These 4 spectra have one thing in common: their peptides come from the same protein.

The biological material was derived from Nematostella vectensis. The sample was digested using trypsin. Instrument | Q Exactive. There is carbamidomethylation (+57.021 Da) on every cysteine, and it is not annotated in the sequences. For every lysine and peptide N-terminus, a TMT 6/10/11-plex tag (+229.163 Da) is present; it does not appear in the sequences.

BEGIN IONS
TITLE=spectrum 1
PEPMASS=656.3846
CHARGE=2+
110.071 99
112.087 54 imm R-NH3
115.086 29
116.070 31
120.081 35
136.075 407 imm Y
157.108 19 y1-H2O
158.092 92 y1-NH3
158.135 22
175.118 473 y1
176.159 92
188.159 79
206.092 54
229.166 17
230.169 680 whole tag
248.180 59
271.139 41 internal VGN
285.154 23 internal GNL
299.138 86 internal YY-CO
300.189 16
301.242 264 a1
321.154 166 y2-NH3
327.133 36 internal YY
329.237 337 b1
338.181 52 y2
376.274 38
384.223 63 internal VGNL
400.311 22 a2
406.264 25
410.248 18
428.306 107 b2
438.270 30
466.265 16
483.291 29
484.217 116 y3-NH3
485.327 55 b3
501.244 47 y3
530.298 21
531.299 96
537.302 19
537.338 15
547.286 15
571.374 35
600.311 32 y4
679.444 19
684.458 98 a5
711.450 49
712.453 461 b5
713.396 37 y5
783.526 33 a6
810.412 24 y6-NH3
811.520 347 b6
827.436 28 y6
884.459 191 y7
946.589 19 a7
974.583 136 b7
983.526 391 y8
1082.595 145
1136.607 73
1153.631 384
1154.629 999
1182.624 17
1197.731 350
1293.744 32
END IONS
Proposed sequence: VVGNLVYYR (secure, 99%)

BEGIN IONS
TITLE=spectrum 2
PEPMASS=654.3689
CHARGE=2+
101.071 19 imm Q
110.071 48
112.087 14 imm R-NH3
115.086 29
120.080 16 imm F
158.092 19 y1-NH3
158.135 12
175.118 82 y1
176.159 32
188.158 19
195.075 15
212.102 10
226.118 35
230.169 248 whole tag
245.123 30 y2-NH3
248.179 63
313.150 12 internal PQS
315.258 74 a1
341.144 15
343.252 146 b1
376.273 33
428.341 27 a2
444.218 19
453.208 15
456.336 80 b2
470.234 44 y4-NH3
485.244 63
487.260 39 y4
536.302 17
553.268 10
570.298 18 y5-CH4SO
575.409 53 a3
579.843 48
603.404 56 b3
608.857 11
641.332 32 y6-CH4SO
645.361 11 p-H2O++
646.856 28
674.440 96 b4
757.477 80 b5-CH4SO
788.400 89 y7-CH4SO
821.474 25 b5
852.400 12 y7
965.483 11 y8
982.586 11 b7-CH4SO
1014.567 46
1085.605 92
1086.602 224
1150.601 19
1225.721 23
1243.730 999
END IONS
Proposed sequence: LIFAM(+15.99)PQSR (secure, 99%)

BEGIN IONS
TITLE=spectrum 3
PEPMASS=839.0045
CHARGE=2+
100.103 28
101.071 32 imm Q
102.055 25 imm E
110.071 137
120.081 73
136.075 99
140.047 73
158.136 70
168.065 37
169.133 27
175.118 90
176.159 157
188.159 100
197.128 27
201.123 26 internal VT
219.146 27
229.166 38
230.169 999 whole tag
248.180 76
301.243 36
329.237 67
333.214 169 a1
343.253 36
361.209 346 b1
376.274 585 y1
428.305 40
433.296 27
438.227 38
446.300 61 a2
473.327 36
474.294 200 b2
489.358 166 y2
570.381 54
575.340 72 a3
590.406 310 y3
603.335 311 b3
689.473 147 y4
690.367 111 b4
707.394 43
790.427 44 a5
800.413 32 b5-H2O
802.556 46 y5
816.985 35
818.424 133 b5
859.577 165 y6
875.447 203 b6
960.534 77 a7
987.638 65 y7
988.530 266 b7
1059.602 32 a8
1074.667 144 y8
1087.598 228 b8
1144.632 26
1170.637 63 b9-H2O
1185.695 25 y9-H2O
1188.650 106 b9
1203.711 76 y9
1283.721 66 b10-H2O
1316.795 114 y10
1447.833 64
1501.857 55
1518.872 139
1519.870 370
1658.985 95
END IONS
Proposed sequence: MLESQGLVTIK (secure, 99%)

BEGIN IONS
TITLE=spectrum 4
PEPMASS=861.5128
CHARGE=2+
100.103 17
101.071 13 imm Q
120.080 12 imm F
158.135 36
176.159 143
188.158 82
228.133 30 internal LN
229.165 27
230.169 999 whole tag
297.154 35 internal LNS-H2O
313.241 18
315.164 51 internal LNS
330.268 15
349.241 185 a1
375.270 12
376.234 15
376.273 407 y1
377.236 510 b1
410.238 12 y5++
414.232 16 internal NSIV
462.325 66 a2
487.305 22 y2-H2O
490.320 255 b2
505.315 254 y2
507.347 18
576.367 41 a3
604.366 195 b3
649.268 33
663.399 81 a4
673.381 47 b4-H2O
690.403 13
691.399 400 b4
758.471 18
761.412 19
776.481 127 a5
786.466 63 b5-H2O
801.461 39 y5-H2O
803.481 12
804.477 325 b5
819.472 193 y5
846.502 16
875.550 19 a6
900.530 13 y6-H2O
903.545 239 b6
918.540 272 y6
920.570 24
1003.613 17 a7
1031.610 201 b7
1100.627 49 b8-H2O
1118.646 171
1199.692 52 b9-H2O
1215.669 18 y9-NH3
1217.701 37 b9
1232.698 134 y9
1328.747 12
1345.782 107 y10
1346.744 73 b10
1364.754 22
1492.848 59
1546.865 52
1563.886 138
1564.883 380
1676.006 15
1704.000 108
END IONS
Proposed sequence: FLNSIVQSVEK (secure, 99%)

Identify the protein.
Ras-GAP domain-containing protein (NEMVEDRAFT_v1g218988, A7SXE3).

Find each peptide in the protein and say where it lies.
LIFAMPQSR (77-85), FLNSIVQSVEK (233-243), VVGNLVYYR (274-282), MLESQGLVTIK (491-501).

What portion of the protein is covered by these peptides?
The peptides cover 40 of the 794 residues, i.e. 5%.